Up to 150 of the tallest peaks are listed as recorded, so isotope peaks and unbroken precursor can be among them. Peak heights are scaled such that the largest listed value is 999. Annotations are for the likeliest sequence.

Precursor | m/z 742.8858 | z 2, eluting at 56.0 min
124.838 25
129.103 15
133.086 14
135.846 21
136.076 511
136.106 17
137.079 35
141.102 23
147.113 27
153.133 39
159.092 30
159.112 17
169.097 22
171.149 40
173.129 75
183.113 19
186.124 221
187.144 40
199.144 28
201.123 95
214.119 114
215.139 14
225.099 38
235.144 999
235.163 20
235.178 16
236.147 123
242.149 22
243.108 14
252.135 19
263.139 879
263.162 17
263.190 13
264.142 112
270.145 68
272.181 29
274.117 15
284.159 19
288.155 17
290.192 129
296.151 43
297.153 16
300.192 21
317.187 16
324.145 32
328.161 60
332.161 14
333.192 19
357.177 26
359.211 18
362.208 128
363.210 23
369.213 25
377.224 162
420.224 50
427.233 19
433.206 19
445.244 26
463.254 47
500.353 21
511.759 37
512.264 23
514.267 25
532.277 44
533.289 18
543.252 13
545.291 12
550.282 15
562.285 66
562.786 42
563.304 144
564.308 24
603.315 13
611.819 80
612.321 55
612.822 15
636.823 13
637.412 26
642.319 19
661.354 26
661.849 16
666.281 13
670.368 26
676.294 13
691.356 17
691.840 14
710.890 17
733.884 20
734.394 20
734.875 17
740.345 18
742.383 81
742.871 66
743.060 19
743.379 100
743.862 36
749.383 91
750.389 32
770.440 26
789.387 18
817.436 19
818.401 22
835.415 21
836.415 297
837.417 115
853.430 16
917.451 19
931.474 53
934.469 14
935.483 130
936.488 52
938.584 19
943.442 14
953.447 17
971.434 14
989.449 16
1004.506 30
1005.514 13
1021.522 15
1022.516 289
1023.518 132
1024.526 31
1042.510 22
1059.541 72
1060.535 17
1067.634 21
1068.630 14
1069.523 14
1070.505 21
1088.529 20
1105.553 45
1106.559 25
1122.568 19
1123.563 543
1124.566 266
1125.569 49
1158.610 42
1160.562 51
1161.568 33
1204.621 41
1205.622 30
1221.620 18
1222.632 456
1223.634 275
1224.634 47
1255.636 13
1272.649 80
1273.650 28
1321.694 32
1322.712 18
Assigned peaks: 153.133 -> y1 | 290.192 -> y2 | 377.224 -> y3 | 563.304 -> y4 | 749.383 -> y5 | 836.415 -> y6 | 935.483 -> y7 | 1022.516 -> y8 | 511.759 -> y8(2+) | 1123.563 -> y9 | 562.285 -> y9(2+) | 1222.632 -> y10 | 611.819 -> y10(2+) | 1321.694 -> y11 | 661.354 -> y11(2+) | 263.139 -> b2 | 362.208 -> b3 | 463.254 -> b4 | 550.282 -> b5 | 136.106 -> y1-NH3 | 272.181 -> y2-H2O | 359.211 -> y3-H2O | 545.291 -> y4-H2O | 818.401 -> y6-H2O | 1004.506 -> y8-H2O | 1105.553 -> y9-H2O | 1204.621 -> y10-H2O | 445.244 -> b4-H2O | 532.277 -> b5-H2O | 235.144 -> a2 | 733.884 -> parent-H2O(2+) | 171.149 -> internal VV-CO | 173.129 -> internal VT-CO | 183.113 -> internal VT-H2O | 199.144 -> internal VV | 201.123 -> internal VT | 225.099 -> internal SH | 270.145 -> internal VTS-H2O | 274.117 -> internal SW | 288.155 -> internal VTS | 300.192 -> internal VVT | 136.076 -> Y immonium | 159.092 -> W immonium | 137.079 -> Y immonium M+1 | 236.147 -> a2 M+1 | 264.142 -> b2 M+1 | 363.210 -> b3 M+1 | 512.264 -> y8(2+) M+1 | 533.289 -> b5-H2O M+1 | 562.786 -> y9(2+) M+1 | 564.308 -> y4 M+1 | 612.321 -> y10(2+) M+1 | 612.822 -> y10(2+) M+2 | 661.849 -> y11(2+) M+1 | 734.394 -> parent-H2O(2+) M+1 | 750.389 -> y5 M+1 | 837.417 -> y6 M+1 | 936.488 -> y7 M+1 | 1005.514 -> y8-H2O M+1 | 1023.518 -> y8 M+1 | 1024.526 -> y8 M+2 | 1106.559 -> y9-H2O M+1 | 1124.566 -> y9 M+1 | 1125.569 -> y9 M+2 | 1205.622 -> y10-H2O M+1 | 1223.634 -> y10 M+1 | 1224.634 -> y10 M+2 | 1322.712 -> y11 M+1
ID: YVVTSVSWWSHK[Label:13C(6)]
Confidence in the match: 99%
Runners-up: n/a
Modified residues: a heavy SILAC label on K12
Monoisotopic mass: 1483.7555 Da
Matched intensity: 76%
Bonds covered: 11 of 11
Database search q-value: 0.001
Protein: Eukaryotic translation initiation factor 3 subunit B (EIF3B, P55884)
Taxon: Homo sapiens
Precursor neutral mass: 1483.757 Da
Order taken from the database: none

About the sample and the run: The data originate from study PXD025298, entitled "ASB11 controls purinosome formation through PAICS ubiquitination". Sample source (organism): Homo sapiens. Sample details: material: kidney cells; treatment: proteasome inhibitor MG132; dose: 1 mM; time: 16 hours; medium: SILAC DMEM with 10% dialyzed fetal bovine serum; extract: K-ε-GG ubiquitin remnant peptide enrichment; method: SILAC (heavy Arg10/Lys6 vs light), Orbitrap Elite; silac mix: ASB11 overexpression (heavy) vs empty vector (light). Enzyme: trypsin. These are HCD spectra.